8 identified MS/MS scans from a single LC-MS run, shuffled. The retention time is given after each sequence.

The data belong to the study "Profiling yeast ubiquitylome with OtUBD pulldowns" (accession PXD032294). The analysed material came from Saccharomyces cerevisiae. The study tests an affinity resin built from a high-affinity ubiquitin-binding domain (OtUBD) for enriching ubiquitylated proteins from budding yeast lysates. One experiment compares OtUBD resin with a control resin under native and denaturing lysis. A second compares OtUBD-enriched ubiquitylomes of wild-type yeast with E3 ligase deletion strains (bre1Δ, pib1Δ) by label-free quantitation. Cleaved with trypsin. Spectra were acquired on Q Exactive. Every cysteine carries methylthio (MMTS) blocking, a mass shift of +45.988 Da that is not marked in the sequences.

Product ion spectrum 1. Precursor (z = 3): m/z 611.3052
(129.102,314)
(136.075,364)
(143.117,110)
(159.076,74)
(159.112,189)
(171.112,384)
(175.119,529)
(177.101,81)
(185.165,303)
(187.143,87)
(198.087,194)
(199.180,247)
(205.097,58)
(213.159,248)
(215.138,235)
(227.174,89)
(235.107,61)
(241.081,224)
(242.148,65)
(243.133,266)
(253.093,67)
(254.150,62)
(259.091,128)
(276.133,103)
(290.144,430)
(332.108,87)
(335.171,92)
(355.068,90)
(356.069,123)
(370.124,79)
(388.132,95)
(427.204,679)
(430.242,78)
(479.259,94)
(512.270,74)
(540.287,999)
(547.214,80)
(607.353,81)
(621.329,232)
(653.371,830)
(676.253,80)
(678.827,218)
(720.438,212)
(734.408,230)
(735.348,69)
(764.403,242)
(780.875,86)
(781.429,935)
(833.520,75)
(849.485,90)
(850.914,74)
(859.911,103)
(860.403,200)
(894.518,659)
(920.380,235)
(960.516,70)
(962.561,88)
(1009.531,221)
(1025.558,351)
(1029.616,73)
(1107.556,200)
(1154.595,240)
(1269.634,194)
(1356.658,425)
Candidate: IGTGFSDEMLQLLHDR (99%)
Labelled peaks: y1 175.119, y2 290.144, y3 427.204, y4 540.287, y5 653.371, y6 781.429, y7 894.518, y8 1025.558, y9 1154.595, y10 1269.634, y11 1356.658, y11²⁺ 678.827, y13²⁺ 780.875, y15²⁺ 859.911, b2 171.112, y3-H2O²⁺ 205.097, y6-NH3 764.403, b3-H2O 254.150, b9-H2O 920.380, a2 143.117, internal GT 159.076, internal LL-CO 199.180, internal LL 227.174, internal FS 235.107, internal LQ 242.148, internal HD 253.093, internal SDE 332.108, internal LLHD 479.259
Eluted at 151.1 min

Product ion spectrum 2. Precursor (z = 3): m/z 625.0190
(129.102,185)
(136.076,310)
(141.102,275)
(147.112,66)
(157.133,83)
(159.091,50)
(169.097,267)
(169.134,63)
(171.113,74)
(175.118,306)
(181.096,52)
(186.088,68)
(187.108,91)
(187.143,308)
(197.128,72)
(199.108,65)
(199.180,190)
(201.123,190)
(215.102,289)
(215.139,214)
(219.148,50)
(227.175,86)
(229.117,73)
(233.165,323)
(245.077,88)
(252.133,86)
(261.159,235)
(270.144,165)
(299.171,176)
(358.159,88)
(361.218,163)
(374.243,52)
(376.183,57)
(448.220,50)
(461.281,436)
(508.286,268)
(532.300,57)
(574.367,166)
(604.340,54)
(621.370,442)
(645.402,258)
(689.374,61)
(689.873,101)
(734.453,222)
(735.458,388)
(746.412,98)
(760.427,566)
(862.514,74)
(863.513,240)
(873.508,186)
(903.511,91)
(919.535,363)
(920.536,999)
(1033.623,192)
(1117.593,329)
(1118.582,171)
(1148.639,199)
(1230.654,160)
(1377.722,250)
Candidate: APTIIFIDELDAIGTKR (99%)
Labelled peaks: y1 175.118, y4 461.281, y5 574.367, y6 645.402, y7 760.427, y8 873.508, y10 1117.593, y11 1230.654, y12 1377.722, y12²⁺ 689.374, b2 169.097, b3 270.144, b3-H2O 252.133, a2 141.102, internal IDE 358.159, internal IIF 374.243, internal FID 376.183, y12²⁺+i 689.873
Eluted at 156.0 min

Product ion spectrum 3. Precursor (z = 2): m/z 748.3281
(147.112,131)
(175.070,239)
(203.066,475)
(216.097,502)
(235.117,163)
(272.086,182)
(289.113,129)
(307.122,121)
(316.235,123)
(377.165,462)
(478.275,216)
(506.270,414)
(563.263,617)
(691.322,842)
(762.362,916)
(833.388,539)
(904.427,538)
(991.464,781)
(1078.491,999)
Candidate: DSSQSSAAAGASVDDK (99%)
Labelled peaks: y1 147.112, y3 377.165, y5 563.263, y7 691.322, y8 762.362, y9 833.388, y10 904.427, y11 991.464, y12 1078.491, b2 203.066, b3-H2O 272.086, a2 175.070, internal SQ 216.097
Eluted at 30.7 min

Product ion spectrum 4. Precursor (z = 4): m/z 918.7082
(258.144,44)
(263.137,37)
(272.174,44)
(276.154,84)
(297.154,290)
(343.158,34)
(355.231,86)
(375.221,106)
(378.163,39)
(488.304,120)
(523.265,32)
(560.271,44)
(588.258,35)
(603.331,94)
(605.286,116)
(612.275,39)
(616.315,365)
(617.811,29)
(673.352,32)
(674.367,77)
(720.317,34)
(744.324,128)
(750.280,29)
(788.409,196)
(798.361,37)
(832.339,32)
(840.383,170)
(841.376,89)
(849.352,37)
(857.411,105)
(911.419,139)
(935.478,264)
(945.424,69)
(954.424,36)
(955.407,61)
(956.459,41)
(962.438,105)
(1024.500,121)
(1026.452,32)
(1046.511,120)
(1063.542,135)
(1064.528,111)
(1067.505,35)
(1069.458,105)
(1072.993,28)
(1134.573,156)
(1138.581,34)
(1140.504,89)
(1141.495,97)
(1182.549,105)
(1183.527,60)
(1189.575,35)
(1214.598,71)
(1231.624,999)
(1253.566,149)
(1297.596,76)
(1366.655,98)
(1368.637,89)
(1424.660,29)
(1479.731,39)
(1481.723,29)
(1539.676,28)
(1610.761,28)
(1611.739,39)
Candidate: VYDNLDEILNDPHVDYIDALLPAQFNADIVEK (99%)
Labelled peaks: y2 276.154, y3 375.221, y4 488.304, y5 603.331, y6 674.367, y7 788.409, y8 935.478, y9 1063.542, y10 1134.573, y11 1231.624, y11²⁺ 616.315, b2 263.137, b3 378.163, b5 605.286, b6 720.317, b7 849.352, b8 962.438, b10 1189.575, y2-H2O 258.144, y9-NH3 1046.511, y9-H2O²⁺ 523.265, y11-NH3 1214.598, b5-NH3 588.258, internal PAQ 297.154, internal DNL 343.158, internal PHVDY 612.275
Eluted at 164.8 min

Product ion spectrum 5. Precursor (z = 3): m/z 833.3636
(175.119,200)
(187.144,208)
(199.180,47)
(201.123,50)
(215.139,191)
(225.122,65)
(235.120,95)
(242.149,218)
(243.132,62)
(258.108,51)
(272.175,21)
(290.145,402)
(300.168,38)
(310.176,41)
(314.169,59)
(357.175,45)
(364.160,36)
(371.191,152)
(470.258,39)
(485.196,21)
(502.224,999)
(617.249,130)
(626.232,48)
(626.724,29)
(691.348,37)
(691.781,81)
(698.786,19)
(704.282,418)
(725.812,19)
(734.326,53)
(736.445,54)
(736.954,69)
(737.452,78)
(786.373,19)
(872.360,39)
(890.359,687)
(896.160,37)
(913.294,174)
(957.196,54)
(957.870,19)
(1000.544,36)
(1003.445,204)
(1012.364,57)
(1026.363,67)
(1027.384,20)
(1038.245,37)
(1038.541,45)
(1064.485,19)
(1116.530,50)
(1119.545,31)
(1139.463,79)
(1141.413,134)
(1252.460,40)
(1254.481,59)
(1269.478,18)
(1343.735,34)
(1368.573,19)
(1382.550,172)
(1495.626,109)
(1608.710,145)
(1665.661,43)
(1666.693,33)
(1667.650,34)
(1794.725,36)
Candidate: IQEVPHEGPMCDLLWSDPDDR (99%)
Labelled peaks: y1 175.119, y2 290.145, y4 502.224, y5 617.249, y6 704.282, y7 890.359, y8 1003.445, y9 1116.530, y14 1665.661, b2 242.149, b3 371.191, b4 470.258, b12 1382.550, b12²⁺ 691.781, b13 1495.626, b14 1608.710, y4-NH3 485.196, y16-NH3²⁺ 957.870, b2-NH3 225.122, internal PH 235.120, internal QE 258.108, internal LW-CO 272.175, internal LW 300.168, internal QEV 357.175, internal PHE 364.160
Eluted at 152.3 min

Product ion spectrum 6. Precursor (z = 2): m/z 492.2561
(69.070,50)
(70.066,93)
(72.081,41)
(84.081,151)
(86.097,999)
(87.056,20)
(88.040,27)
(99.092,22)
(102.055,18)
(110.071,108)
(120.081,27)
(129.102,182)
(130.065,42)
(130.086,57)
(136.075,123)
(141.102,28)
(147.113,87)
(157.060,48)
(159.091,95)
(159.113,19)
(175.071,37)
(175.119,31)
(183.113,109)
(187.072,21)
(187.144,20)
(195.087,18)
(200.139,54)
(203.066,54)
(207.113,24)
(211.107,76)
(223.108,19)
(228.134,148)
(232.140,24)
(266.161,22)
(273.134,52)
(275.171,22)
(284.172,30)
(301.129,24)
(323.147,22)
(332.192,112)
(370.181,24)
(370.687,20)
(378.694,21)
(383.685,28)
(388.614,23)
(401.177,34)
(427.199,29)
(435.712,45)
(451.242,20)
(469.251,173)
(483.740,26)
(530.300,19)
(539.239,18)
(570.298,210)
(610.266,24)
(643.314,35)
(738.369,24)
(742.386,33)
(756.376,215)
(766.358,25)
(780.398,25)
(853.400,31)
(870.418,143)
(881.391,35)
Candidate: INWTHGGAK (99%)
Labelled peaks: y1 147.113, y3 275.171, y4 332.192, y5 469.251, y6 570.298, y7 756.376, y7²⁺ 378.694, y8 870.418, y8²⁺ 435.712, b2 228.134, b7 766.358, b7²⁺ 383.685, y1-H2O 129.102, y1-NH3 130.086, y7-H2O 738.369, y7-NH3²⁺ 370.181, y8-NH3 853.400, y8-NH3²⁺ 427.199, b2-NH3 211.107, a2 200.139, p-NH3²⁺ 483.740, internal HG 195.087, internal NW-CO 273.134, internal NW 301.129, internal HGGA 323.147, immonium K-NH3 84.081, immonium L/I 86.097, immonium N 87.056, immonium H 110.071, immonium W 159.091
Eluted at 38.5 min

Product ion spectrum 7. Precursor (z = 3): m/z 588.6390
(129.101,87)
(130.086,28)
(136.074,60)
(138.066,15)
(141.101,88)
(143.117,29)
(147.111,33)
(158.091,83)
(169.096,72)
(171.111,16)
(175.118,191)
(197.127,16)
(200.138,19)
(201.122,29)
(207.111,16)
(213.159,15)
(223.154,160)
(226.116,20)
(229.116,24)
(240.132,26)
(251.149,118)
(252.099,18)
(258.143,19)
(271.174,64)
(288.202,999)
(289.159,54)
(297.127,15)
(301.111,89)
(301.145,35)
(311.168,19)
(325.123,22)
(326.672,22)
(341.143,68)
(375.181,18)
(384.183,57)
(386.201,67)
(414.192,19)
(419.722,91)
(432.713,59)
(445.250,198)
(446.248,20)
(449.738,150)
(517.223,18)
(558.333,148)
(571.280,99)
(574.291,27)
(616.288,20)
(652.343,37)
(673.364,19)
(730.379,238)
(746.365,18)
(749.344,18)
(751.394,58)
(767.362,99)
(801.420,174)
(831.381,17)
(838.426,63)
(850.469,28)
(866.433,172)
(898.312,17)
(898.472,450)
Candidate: HIGKDTDVPAGDIGVGGR (99%)
Labelled peaks: y1 175.118, y3 289.159, y5 445.250, y6 558.333, y7 673.364, y8 730.379, y9 801.420, y10 898.472, y10²⁺ 449.738, b2 251.149, b6 652.343, b6²⁺ 326.672, b7 767.362, b7²⁺ 384.183, b8 866.433, y1-NH3 158.091, b7-H2O 749.344, b7-H2O²⁺ 375.181, a2 223.154, internal PA-CO 141.101, internal IG-CO 143.117, internal PA 169.096, internal IG 171.111, internal VP 197.127, internal DI-CO 201.122, internal PAG 226.116, internal DI 229.116, internal PAGD 341.143
Eluted at 57.4 min

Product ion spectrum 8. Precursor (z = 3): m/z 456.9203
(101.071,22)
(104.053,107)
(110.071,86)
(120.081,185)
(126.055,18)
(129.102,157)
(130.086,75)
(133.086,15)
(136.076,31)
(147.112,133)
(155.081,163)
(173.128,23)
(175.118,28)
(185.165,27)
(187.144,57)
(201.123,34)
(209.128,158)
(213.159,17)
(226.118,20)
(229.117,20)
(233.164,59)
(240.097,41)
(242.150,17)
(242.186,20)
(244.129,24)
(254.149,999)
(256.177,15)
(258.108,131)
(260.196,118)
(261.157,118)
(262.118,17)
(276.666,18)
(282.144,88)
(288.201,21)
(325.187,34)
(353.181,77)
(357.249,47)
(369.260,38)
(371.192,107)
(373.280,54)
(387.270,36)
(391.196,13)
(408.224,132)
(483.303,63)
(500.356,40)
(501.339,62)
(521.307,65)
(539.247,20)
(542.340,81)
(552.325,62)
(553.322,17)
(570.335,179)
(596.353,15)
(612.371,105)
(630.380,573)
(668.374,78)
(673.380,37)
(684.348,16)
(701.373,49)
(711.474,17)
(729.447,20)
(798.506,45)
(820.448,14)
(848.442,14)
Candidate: RVINSMFIFNK (99%)
Labelled peaks: y1 147.112, y2 261.157, y3 408.224, y4 521.307, y5 668.374, b2 256.177, b3 369.260, b4 483.303, b5 570.335, b6 701.373, b7 848.442, y1-H2O 129.102, y1-NH3 130.086, y2-NH3 244.129, y3-NH3 391.196, b2-NH3²⁺ 120.081, b5-H2O 552.325, b5-H2O²⁺ 276.666, b6-NH3 684.348, a5 542.340, a6 673.380, a7 820.448, immonium M 104.053
Eluted at 111.3 min